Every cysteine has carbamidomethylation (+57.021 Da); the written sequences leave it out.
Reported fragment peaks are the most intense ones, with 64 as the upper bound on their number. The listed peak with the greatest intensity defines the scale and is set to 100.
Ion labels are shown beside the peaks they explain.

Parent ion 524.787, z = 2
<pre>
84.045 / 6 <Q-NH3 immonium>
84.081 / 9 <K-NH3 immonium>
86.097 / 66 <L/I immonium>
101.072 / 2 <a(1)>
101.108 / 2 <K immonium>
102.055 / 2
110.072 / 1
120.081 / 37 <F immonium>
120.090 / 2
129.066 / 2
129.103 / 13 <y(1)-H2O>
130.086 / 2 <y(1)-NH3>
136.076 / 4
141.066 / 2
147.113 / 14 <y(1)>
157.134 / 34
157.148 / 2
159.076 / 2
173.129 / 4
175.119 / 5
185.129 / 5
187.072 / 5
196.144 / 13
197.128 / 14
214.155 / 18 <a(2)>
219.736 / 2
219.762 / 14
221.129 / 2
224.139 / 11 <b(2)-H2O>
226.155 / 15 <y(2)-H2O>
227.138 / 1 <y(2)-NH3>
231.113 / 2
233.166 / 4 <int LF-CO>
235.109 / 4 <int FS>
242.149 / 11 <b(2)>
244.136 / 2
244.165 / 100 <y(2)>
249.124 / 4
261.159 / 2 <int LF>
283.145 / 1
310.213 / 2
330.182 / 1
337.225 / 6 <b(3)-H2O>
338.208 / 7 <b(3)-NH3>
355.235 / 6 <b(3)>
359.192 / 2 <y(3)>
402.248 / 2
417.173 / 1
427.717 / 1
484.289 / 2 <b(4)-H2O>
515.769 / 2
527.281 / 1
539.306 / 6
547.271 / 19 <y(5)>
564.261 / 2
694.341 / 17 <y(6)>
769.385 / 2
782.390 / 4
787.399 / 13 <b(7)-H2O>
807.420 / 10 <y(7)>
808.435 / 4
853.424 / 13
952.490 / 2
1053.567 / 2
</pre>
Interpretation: QLLFSTDPK
How sure: high
Modifications: none | Chemical formula: C48H77N11O15 | Bond coverage: 6 of 8 | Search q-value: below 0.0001 | Measured neutral mass: 1047.559 Da | Order not fixed by the main ion series: Q1-L2, S5-T6
Probable co-eluting peptide: AIGEFTVANEHLNR [z=3] - 175.119 y(1), 185.129 b(2), 402.248 y(3), 539.306 y(4), 782.390 y(6), 853.424 y(7), 952.490 y(8)

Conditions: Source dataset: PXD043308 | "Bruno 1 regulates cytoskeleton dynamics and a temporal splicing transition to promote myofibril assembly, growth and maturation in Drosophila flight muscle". Species of origin: Drosophila melanogaster. Dissected flight muscle (30 flies per sample) processed with iST kit (trypsin); peptides separated on 25 cm C18 nanoLC column, 100 min gradient; Q Exactive HF, data-dependent top-10 acquisition, label-free. Recorded for this sample: material: flight muscle. The protein sample was treated with trypsin for digestion. Which instrument and fragmentation? Q Exactive HF and HCD.